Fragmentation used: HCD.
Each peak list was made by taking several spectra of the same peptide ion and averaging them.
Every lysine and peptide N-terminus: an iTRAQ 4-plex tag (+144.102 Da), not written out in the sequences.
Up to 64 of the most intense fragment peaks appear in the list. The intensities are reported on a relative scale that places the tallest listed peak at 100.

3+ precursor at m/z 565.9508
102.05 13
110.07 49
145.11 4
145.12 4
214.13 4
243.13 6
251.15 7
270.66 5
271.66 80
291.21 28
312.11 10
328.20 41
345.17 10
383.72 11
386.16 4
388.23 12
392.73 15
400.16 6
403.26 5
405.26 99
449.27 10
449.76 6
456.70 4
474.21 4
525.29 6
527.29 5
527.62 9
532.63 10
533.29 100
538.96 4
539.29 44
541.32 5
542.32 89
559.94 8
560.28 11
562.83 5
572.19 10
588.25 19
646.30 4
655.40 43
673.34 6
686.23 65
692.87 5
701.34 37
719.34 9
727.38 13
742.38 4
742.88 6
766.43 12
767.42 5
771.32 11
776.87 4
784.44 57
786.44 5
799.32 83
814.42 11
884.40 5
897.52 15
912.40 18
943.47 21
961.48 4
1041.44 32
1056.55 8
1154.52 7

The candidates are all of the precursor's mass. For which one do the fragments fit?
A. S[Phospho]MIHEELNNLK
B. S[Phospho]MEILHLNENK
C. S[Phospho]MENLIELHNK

S[Phospho]MENLIELHNK, choice C.

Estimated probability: 0.99
Matched peaks:
| m/z | ion |
|---|---|
| 102.05 | immonium E |
| 110.07 | immonium H |
| 145.11 | whole tag |
| 243.13 | internal IE |
| 251.15 | internal LH |
| 271.66 | y3++ |
| 291.21 | y1 |
| 312.11 | b1 |
| 328.20 | y4++ |
| 345.17 | b2-H3PO4 |
| 383.72 | y5-H2O++ |
| 388.23 | y2-NH3 |
| 392.73 | y5++ |
| 405.26 | y2 |
| 449.27 | y6++ |
| 449.76 | y6++ iso1 |
| 474.21 | b3-H3PO4 |
| 525.29 | y3-NH3 |
| 533.29 | precursor-H3PO4+++ |
| 542.32 | y3 |
| 559.94 | precursor-H2O+++ |
| 560.28 | precursor-NH3+++ |
| 562.83 | y8++ |
| 572.19 | b3 |
| 588.25 | b4-H3PO4 |
| 646.30 | b9++ |
| 655.40 | y4 |
| 686.23 | b4 |
| 692.87 | y10++ |
| 701.34 | b5-H3PO4 |
| 766.43 | y5-H2O |
| 767.42 | y5-NH3 |
| 771.32 | a5 |
| 784.44 | y5 |
| 799.32 | b5 |
| 814.42 | b6-H3PO4 |
| 884.40 | a6 |
| 897.52 | y6 |
| 912.40 | b6 |
| 943.47 | b7-H3PO4 |
| 1041.44 | b7 |
| 1056.55 | b8-H3PO4 |
| 1154.52 | b8 |